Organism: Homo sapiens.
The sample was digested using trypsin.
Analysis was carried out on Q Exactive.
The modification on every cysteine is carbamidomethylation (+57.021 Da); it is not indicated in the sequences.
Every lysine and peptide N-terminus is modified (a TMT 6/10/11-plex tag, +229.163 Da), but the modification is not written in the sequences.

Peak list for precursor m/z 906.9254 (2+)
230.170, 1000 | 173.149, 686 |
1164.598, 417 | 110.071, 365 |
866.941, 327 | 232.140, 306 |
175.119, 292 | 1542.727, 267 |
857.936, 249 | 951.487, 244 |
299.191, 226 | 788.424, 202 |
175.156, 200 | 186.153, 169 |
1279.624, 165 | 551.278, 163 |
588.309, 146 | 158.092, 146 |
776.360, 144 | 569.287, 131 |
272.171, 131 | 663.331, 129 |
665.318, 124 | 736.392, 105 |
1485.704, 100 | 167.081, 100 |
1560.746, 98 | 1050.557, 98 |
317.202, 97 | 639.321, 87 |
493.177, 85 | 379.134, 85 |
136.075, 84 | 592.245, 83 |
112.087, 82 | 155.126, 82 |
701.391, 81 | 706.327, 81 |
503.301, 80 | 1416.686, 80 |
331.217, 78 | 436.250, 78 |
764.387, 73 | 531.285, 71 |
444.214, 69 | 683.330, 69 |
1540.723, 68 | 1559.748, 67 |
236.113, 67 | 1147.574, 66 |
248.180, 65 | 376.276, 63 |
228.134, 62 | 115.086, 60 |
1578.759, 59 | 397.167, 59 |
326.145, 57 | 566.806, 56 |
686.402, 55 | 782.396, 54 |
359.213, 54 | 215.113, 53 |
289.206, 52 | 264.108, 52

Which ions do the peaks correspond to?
{"230.170": "whole tag", "1164.598": "y11", "110.071": "imm H", "232.140": "y2", "175.119": "y1", "857.936": "p-H3PO4++", "951.487": "y9", "788.424": "y8", "1279.624": "y12", "551.278": "b3-H3PO4", "588.309": "y6", "158.092": "y1-NH3", "665.318": "b4-H3PO4", "1050.557": "y10", "136.075": "imm Y", "112.087": "imm R-NH3", "701.391": "y7", "1416.686": "y13", "436.250": "b2-H3PO4", "764.387": "b5-H3PO4", "531.285": "y5", "1147.574": "y11-NH3", "228.134": "internal LGG", "397.167": "b1", "215.113": "y2-NH3"}

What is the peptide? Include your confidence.
S(ph)HDNVYSLGGLEGR
Match probability: 99%

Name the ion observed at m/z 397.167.
m/z 397.167 = b1; the first residue (S), charge 1+.

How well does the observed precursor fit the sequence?
Error -2.4 ppm vs. calculated m/z 906.9276.

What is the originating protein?
Pleckstrin homology-like domain family B member 2 (PHLDB2, Q86SQ0), residues 157 to 170.

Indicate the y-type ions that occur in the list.
y1, y2, y5, y6, y7, y8, y9, y10, y11, y12 and y13.